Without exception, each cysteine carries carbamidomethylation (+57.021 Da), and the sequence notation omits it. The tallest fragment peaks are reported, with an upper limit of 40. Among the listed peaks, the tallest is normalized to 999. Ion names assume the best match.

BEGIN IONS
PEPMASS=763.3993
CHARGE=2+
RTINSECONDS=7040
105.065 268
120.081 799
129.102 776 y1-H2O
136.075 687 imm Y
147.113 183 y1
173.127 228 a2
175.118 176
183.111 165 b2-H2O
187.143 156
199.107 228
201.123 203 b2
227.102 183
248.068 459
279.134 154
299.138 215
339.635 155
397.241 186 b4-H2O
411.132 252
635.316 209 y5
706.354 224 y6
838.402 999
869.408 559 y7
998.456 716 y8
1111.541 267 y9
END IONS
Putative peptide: LSLTLEYAMQQTK
Estimated confidence: secure, 99%
PTMs: none | Molecular formula: C67H112N16O22S | Mass error: -1.1 ppm | Explained intensity: 52% | Observed mass: 1524.784 Da

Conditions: The peptides come from proteins digested with trypsin. Instrument of acquisition: Q Exactive Plus.